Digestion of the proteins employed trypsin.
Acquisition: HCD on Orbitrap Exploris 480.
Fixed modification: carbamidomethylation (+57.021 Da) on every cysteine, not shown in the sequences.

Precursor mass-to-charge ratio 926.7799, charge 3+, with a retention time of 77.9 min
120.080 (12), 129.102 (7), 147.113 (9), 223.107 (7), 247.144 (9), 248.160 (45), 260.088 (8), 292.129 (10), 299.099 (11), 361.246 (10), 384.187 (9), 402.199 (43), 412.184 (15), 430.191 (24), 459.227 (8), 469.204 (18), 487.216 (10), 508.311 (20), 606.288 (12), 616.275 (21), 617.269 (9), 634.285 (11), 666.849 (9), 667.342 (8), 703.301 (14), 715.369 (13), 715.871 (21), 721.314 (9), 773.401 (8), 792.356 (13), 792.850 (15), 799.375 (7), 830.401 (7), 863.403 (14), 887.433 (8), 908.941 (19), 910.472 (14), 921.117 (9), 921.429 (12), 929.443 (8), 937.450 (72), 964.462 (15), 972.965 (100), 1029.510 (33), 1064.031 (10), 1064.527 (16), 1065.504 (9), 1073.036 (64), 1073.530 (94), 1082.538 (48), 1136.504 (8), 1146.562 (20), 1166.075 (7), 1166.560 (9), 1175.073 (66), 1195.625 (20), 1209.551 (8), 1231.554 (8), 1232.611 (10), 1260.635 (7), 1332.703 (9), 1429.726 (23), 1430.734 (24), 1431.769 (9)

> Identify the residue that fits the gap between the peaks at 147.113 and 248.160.
A difference of 101.047 is observed; it matches threonine (T), residue mass 101.048.

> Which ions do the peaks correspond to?
147.113,y(1) +K
248.160,y(2) +T
361.246,y(3) +I
508.311,y(4) +F
1082.538,y(10)
1195.625,y(11) +I
666.849,y(12)^2+ +H
1429.726,y(13) +P
715.369,y(13)^2+
908.941,y(17)^2+
937.450,y(18)^2+ +G
972.965,y(19)^2+ +A
1029.510,y(20)^2+ +I
1073.036,y(21)^2+ +S
1146.562,y(22)^2+ +F
1175.073,y(23)^2+ +G
260.088,b(3) +GN[+0.9840]S
430.191,b(5) +GL
487.216,b(6) +G
634.285,b(7) +F
721.314,b(8) +S
792.356,b(17)^2+
1209.551,b(25)^2+
129.102,y(1)-H2O
1064.527,y(10)-H2O
1065.504,y(10)-NH3
964.462,y(19)-NH3^2+
1064.031,y(21)-H2O^2+
1166.075,y(23)-H2O^2+
1166.560,y(23)-NH3^2+
299.099,b(4)-H2O
412.184,b(5)-H2O
469.204,b(6)-H2O
616.275,b(7)-H2O
703.301,b(8)-H2O
887.433,b(10)-H2O
402.199,a(5)
606.288,a(7)
921.117,precursor-NH3^3+
292.129,internal GFS
120.080,immonium F
715.871,y(13)^2+ iso1
792.850,b(17)^2+ iso1
1073.530,y(21)^2+ iso1
1430.734,y(13) iso1

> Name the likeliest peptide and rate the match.
GN[+0.9840]SGLGFSIAGGTDNPHIGDDSSIFITK [0.95]

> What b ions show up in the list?
b3, b5, b6, b7, b8, b17 and b25.

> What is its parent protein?
Disks large homolog 1 (Dlg1, Q811D0), residues 230 to 257.

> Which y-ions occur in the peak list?
y1, y2, y3, y4, y10, y11, y12, y13, y17, y18, y19, y20, y21, y22 and y23.

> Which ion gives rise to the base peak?
At m/z 972.965 the ion is y(19)^2+, which denotes the last 19 residues (AGGTDNPHIGDDSSIFITK), charge 2+.